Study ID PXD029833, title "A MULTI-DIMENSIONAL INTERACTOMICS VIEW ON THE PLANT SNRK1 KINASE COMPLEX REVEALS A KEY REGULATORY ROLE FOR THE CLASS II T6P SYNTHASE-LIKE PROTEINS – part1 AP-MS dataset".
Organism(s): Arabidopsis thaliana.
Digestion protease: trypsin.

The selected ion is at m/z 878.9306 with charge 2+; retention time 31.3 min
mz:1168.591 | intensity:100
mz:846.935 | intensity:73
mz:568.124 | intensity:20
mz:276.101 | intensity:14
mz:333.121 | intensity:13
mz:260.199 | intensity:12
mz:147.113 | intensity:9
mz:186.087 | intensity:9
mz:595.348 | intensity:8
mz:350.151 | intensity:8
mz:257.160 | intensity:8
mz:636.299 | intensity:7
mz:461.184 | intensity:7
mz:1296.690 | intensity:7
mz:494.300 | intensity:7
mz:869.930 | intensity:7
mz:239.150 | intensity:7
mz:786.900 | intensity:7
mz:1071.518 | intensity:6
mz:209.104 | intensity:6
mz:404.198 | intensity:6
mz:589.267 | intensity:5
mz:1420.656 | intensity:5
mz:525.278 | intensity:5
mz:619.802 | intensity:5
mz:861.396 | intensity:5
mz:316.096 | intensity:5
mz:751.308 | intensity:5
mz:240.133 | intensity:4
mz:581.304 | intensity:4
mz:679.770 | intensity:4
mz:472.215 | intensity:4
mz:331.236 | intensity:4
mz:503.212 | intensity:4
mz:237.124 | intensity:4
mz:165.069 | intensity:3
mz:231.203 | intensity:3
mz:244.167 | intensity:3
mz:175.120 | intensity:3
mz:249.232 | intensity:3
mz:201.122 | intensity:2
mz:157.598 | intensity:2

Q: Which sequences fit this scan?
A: GQM(ox)QKPFEEATYALK
Probability correct: 99%
Competing matches: none found

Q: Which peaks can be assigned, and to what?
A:
147.113: y1
260.199: y2
331.236: y3
494.300: y4
595.348: y5
1168.591: y10
1296.690: y11
186.087: b2
333.121: b3
461.184: b4
316.096: b3-NH3
525.278: b5-CH4SO
846.935: precursor-CH4SO^2+
869.930: precursor-H2O^2+
257.160: internal QK
276.101: internal QM(ox)
404.198: internal M(ox)QK
503.212: internal PFEE

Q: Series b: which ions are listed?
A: b2, b3 and b4.

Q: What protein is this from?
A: Peptidyl-prolyl cis-trans isomerase Pin1 (PIN1, Q9SL42), residues 84 to 98.

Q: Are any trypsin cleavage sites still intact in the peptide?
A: No missed sites.

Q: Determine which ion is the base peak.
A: m/z 1168.591 is identified as y10, representing the last 10 residues (PFEEATYALK), charge 1+.